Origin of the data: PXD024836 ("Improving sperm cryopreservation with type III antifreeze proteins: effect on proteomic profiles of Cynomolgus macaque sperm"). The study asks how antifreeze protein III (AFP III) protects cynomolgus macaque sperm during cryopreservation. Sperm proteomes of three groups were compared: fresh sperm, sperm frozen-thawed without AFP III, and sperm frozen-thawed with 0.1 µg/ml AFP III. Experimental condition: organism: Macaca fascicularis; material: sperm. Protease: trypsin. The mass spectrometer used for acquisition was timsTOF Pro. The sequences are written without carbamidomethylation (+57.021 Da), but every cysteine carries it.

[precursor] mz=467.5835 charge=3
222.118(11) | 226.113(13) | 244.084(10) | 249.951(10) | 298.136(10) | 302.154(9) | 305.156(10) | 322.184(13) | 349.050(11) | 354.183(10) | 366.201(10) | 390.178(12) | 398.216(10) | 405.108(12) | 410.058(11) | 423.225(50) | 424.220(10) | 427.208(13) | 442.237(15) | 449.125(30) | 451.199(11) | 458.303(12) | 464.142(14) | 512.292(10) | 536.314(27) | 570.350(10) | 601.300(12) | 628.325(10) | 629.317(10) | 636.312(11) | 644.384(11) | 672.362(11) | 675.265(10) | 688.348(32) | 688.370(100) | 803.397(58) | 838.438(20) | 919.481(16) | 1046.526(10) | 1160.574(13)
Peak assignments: 423.225 y8^2+, 536.314 y10^2+ +II, 672.362 y13^2+ +QGS, 442.237 y4-H2O, 222.118 y4-NH3^2+
Sequence: GQGSIISAQVSPTR
Confidence in the match: 20%
Other possibilities: GERAAGVASARAAGR picked at isotope +1 10%
The evidence is split between these peptides.
Neutral mass: 1399.729 Da